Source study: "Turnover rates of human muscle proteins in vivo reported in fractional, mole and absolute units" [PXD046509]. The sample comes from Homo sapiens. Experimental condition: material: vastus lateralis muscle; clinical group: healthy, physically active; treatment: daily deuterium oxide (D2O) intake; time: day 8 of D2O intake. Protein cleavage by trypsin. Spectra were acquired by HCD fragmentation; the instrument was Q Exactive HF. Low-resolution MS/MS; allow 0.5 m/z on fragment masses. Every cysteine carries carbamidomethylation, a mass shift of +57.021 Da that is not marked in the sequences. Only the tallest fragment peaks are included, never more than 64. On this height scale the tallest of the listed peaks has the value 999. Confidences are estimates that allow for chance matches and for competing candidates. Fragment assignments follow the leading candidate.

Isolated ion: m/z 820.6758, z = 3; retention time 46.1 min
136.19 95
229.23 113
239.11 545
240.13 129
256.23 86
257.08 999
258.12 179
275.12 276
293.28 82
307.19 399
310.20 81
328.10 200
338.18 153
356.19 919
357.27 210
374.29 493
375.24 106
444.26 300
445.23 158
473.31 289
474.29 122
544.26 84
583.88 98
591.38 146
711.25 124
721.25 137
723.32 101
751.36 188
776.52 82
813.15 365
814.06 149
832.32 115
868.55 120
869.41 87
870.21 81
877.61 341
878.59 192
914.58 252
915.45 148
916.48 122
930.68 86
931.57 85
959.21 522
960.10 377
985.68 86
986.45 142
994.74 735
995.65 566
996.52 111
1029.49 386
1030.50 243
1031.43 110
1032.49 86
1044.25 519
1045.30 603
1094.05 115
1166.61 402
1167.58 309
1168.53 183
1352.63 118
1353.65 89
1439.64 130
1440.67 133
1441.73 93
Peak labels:
307.19 y2
444.26 y3
591.38 y4
751.36 y5
914.58 y6
1029.49 y7
1166.61 y8
583.88 y8²⁺
1352.63 y9
1439.64 y10
813.15 y12²⁺
877.61 y13²⁺
959.21 y14²⁺
994.74 y15²⁺
1044.25 y16²⁺
275.12 b3
374.29 b4
473.31 b5
544.26 b6
868.55 y13-H2O²⁺
985.68 y15-H2O²⁺
257.08 b3-H2O
356.19 b4-H2O
136.19 immonium Y
357.27 b4-H2O iso1
375.24 b4 iso1
474.29 b5 iso1
915.45 y6 iso1
1030.50 y7 iso1
1167.58 y8 iso1
1353.65 y9 iso1
1440.67 y10 iso1
Proposed peptide: (+43.01)-GSSVVAYEGQSWHDYCFHCK (strong)
Mods: carbamylation on the N-terminus
Elemental formula: C107H146N30O34S2
Precursor mass error: -0.1 ppm
Intensity explained: 64%
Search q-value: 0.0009
Precursor neutral mass: 2459.006 Da
Residues whose order the peaks leave open: G1-S3, G9-Q10, C19-K20